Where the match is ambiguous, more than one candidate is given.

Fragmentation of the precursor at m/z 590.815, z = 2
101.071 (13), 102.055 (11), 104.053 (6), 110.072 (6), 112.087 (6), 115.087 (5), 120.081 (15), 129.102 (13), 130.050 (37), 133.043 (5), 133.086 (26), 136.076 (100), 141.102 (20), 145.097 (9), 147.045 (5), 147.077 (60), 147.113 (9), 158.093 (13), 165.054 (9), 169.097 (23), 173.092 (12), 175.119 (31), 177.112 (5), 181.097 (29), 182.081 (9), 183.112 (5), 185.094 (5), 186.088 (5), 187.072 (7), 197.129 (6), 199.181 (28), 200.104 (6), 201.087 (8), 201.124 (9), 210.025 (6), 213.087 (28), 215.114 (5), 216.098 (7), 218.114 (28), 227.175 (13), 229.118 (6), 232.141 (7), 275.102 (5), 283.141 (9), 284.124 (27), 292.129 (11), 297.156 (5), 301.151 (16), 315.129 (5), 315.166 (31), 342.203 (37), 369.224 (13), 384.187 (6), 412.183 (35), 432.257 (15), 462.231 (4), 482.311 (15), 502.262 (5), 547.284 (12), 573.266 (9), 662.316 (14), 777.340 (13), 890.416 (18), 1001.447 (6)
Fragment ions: y1+ +Q = 147.077; y2+ +A = 218.114; y3+ +P = 315.166; b2+ +IL = 227.175; b3+ +D = 342.203; y1-NH3+ = 130.050; y2-H2O+ = 200.104; y2-NH3+ = 201.087; y3-H2O+ = 297.156; a2+ = 199.181; int PDA = 284.124; int DAQ = 315.129; int PDAQ = 412.183; Q immonium = 101.071
Best hit: ILDLPDAQPAQ
Confidence in the match: 99%
Modifications: none
Molecular formula: C52H85N13O18
Monoisotopic mass: 1179.6136 Da
Share of listed intensity explained: 34%
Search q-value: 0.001
Protein match: mitogen-activated protein kinase kinase (lic, O62602)
Organism: Drosophila melanogaster
Measured neutral mass: 1179.615 Da
Order not shown by the fragments: L4-Q8

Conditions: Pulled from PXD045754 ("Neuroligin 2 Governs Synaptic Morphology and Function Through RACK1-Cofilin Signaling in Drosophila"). organism=Drosophila melanogaster. Conditions of this sample: extract: affinity pull-down. The peptides come from proteins digested with trypsin. Data were collected with HCD fragmentation on Q Exactive.